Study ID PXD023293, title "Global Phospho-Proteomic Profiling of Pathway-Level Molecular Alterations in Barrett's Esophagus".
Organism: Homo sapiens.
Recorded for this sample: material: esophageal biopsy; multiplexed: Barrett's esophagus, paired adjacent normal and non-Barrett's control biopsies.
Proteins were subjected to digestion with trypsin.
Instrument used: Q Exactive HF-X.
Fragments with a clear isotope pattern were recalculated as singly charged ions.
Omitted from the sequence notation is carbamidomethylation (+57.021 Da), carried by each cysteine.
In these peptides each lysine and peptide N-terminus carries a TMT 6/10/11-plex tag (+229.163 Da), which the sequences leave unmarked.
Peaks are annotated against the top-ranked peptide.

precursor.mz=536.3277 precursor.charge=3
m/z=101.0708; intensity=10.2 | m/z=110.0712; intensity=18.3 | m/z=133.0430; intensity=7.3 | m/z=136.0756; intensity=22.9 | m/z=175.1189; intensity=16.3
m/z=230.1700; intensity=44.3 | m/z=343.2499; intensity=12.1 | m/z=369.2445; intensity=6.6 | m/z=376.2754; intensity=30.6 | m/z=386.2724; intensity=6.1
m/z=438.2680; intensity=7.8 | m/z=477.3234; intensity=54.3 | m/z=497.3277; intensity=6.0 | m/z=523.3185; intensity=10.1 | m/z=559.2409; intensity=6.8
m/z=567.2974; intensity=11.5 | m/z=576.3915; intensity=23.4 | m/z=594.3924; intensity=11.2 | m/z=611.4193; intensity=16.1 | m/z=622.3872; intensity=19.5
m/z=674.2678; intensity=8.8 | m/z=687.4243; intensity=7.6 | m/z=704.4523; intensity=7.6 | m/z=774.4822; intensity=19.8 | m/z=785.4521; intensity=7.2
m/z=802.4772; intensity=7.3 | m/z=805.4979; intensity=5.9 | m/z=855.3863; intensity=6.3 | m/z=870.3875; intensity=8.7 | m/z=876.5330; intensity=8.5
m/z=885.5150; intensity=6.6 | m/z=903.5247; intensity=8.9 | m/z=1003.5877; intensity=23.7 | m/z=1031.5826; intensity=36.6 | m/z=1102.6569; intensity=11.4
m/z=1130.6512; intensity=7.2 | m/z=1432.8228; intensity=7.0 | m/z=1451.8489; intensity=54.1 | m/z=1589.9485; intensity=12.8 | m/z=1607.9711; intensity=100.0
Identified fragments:
ion	m/z
y1	376.2754
y2	477.3234
y3	576.3915
y4	704.4523
y5	805.4979
b1	386.2724
b5	802.4772
b6	903.5247
b7	1031.5826
b8	1130.6512
y4-17	687.4243
b3-17	523.3185
b4-17	622.3872
b5-17	785.4521
b6-18	885.5150
a5	774.4822
a7	1003.5877
a8	1102.6569
immonium Q	101.0708
immonium Y	136.0756
intact tag	230.1700
Interpretation: RPGVYTQVTK
Match probability: 0.99
PTMs: only the fixed ones; Error: +0.3 ppm; Bonds covered: 6 of 9; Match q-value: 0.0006; From protein: Factor VII-activating protease (HABP2, Q14520); Observed mass: 1605.961 Da; Residues whose order the peaks leave open: P2-Y5